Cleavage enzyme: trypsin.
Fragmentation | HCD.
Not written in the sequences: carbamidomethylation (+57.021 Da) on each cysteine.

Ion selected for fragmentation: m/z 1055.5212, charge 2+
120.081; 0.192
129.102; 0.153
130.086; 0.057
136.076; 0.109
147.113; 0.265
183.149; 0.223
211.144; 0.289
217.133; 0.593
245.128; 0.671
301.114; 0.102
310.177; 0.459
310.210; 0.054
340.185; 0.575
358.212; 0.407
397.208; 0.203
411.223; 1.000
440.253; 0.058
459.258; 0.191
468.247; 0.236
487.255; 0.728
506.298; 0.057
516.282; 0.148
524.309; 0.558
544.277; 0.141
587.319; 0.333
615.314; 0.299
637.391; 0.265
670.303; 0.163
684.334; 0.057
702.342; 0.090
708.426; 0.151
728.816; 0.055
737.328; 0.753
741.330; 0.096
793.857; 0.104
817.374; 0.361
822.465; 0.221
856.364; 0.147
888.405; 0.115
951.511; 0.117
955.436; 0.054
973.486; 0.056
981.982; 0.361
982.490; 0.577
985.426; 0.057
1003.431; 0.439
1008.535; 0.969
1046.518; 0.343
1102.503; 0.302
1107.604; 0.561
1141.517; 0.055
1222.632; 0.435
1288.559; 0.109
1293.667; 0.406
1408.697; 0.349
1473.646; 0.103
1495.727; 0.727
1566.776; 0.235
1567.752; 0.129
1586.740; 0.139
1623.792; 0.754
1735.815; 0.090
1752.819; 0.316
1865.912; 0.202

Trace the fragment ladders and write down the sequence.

A precursor at m/z 1055.5212 with charge 2+ means a neutral mass of 2109.028 Da.

y series read C-terminus first; origin at water plus a proton (19.018):
y1 147.113: +128.095 = K
y2 310.177: +163.064 = Y
y3 411.223: +101.046 = T
y4 524.309: +113.086 = L/I
y5 637.391: +113.082 = L/I
y6 708.426: +71.035 = A
y7 822.465: +114.039 = N
y8 951.511: +129.046 = E
y9 1008.535: +57.024 = G
y10 1107.604: +99.069 = V
y11 1222.632: +115.028 = D
y12 1293.667: +71.035 = A
y13 1408.697: +115.030 = D
y14 1495.727: +87.030 = S
y15 1566.776: +71.049 = A
y16 1623.792: +57.016 = G
y17 1752.819: +129.027 = E
y18 1865.912: +113.093 = L/I
Final y -> MH+: 244.12 = possibly F + P, or L/I + M

b ions: N-terminus first, starting mass one proton (1.007):
b2 245.128: +244.121 = possibly F + P, or L/I + M
b3 358.212: +113.084 = L/I
b4 487.255: +129.043 = E
b5 544.277: +57.022 = G
b6 615.314: +71.037 = A
b7 702.342: +87.028 = S
b8 817.374: +115.032 = D
b9 888.405: +71.031 = A
b10 1003.431: +115.026 = D
b11 1102.503: +99.072 = V
b13 1288.559: +186.056 = possibly A + D, or E + G
b15 1473.646: +185.087 = possibly A + N, or G + Q
b16 1586.740: +113.094 = L/I

That gives <gap 244.121>LEGASDADVGENALLTYK; these steps do not settle the rest. L stands for leucine or isoleucine, which have the same mass.

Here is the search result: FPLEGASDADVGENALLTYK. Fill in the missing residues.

244.121 = FP (calculated 244.121)
The whole peptide comes to 2109.027 Da, against 2109.028 measured.

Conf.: near certain
Marked peaks: y3 = 411.22, y9 = 1008.54, y16 = 1623.79, b4 = 487.26, y14 = 1495.73, b2 = 245.13, a2 = 217.13, y19++ 13C = 982.49, internal PLE = 340.19, y10 = 1107.60, y4 = 524.31, y2 = 310.18, b10 = 1003.43, y11 = 1222.63, b3 = 358.21, y12 = 1293.67, y19++ = 981.98, b8 = 817.37, y13 = 1408.70, parent-H2O++ = 1046.52, a6 = 587.32, y17 = 1752.82, b11 = 1102.50, b6 = 615.31, internal PL = 211.14, y5 = 637.39, y1 = 147.11, internal PLEGA = 468.25, y15 = 1566.78, internal PL-CO = 183.15, y7 = 822.47, internal PLEG = 397.21, y18 = 1865.91, imm. F = 120.08, a4 = 459.26, y1-H2O = 129.10, y6 = 708.43, a5 = 516.28, b5 = 544.28, b16 = 1586.74, y8 = 951.51, b9 = 888.41, imm. Y = 136.08, b13 = 1288.56, b15 = 1473.65, internal GEN = 301.11, y17-NH3 = 1735.82, b7 = 702.34, y4-H2O = 506.30, b7-H2O = 684.33, y1-NH3 = 130.09, b10-H2O = 985.43, b12-H2O = 1141.52